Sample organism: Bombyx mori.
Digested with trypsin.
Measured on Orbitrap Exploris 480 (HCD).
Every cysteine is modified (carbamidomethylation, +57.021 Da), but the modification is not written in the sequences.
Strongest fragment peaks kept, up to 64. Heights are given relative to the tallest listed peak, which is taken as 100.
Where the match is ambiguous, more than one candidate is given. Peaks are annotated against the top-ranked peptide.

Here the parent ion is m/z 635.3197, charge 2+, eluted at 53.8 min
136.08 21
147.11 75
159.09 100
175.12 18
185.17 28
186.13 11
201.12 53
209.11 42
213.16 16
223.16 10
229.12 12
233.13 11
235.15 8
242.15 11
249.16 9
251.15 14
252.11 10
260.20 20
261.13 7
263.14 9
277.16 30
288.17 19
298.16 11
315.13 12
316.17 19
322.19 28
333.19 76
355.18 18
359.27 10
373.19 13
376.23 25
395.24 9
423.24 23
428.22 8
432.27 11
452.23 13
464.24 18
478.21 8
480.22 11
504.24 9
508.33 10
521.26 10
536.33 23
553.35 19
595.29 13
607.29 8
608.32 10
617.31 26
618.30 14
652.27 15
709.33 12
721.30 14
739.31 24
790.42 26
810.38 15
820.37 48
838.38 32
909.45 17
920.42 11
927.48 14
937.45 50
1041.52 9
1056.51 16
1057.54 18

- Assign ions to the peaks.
  159.09 (immonium W), 333.19 (y2), 147.11 (y1), 201.12 (a2), 937.45 (b9), 820.37 (b8-H2O), 838.38 (b8), 790.42 (y7), 739.31 (b7), 316.17 (y2-NH3), 464.24 (y8++), 909.45 (a9), 810.38 (a8), 652.27 (b6), 927.48 (y8), 721.30 (b7-H2O), 452.23 (a4), 229.12 (b2), 920.42 (b9-NH3), 432.27 (y3), 480.22 (b4), 521.26 (y9++), 252.11 (NH internal), 1041.52 (y9)

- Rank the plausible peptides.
  1. DINHGDSVVWK (confidence 99%)